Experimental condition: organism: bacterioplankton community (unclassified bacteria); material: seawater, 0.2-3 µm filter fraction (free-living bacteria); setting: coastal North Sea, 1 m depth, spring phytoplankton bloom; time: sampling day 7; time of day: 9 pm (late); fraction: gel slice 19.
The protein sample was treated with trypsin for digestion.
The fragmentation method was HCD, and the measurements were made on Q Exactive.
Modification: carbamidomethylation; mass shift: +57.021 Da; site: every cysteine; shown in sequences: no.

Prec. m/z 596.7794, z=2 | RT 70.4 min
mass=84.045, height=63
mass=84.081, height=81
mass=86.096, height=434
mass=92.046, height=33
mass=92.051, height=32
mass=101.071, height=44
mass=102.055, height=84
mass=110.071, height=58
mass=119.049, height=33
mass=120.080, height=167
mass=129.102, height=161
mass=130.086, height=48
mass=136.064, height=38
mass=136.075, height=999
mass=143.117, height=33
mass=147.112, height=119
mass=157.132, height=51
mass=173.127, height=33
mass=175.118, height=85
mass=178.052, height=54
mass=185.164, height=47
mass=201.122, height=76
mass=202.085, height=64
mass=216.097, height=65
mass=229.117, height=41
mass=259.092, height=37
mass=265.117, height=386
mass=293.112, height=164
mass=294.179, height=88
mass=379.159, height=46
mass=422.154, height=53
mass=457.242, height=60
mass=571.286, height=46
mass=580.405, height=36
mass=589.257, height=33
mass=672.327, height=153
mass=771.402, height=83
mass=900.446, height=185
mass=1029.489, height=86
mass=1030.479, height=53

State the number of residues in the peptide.
Peptide length = 9 residues.

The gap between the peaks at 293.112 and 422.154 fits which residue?
The gap comes to 129.042. The residue that fits is glutamate (E), residue mass 129.043.

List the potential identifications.
* YEEVTNYFK (confidence 0.99)

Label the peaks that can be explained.
| m/z | ion |
|---|---|
| 147.112 | y1 |
| 294.179 | y2 |
| 457.242 | y3 |
| 571.286 | y4 |
| 672.327 | y5 |
| 771.402 | y6 |
| 900.446 | y7 |
| 1029.489 | y8 |
| 293.112 | b2 |
| 422.154 | b3 |
| 129.102 | y1-H2O |
| 130.086 | y1-NH3 |
| 265.117 | a2 |
| 173.127 | VT-CO internal |
| 201.122 | VT internal |
| 216.097 | TN internal |
| 229.117 | EV internal |
| 259.092 | EE internal |
| 379.159 | TNY internal |
| 84.045 | immonium E-H2O |
| 84.081 | immonium K-NH3 |
| 102.055 | immonium E |
| 120.080 | immonium F |
| 136.075 | immonium Y |

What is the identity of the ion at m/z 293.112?
m/z 293.112 is due to b2, that is, the first 2 residues (YE), charge 1+.

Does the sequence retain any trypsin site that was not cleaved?
No site was missed.

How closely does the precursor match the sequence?
Error -0.5 ppm vs. calculated m/z 596.7797.

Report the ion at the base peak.
The ion immonium Y gives the peak at m/z 136.075; it corresponds to the immonium ion of tyrosine.